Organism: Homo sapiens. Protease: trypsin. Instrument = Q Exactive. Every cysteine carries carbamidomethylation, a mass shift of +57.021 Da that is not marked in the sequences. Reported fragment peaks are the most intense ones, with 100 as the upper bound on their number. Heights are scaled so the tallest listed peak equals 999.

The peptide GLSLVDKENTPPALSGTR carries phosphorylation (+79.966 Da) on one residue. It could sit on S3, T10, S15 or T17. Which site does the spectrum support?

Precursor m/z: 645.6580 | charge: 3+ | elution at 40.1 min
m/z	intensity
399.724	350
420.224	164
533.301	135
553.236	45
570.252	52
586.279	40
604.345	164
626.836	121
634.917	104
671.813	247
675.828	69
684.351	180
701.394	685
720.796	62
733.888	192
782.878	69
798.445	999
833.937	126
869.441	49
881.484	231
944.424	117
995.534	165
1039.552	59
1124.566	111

The fragment evidence, y8++ at 399.724, y7 at 701.394 and y8 at 798.445, agrees with T10 but not with S15. The ions y12++ at 675.828 and y14++ at 782.878 fit T10 and not S3. T10, not T17, is consistent with y8++ at 399.724, y7 at 701.394 and y8 at 798.445. The site is T10, and the peptide is written GLSLVDKENT(+79.97)PPALSGTR.

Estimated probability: 99%
Assignments: y8++ = 399.724, y4 = 420.224, y5 = 533.301, y6 = 604.345, y12-H3PO4++ = 626.836, y12++ = 675.828, y13-H3PO4++ = 684.351, y7 = 701.394, y14-H3PO4++ = 733.888, y14++ = 782.878, y8 = 798.445, y16-H3PO4++ = 833.937, y9-H3PO4 = 881.484, y10-H3PO4 = 995.534, b10-H3PO4 = 1039.552, y11-H3PO4 = 1124.566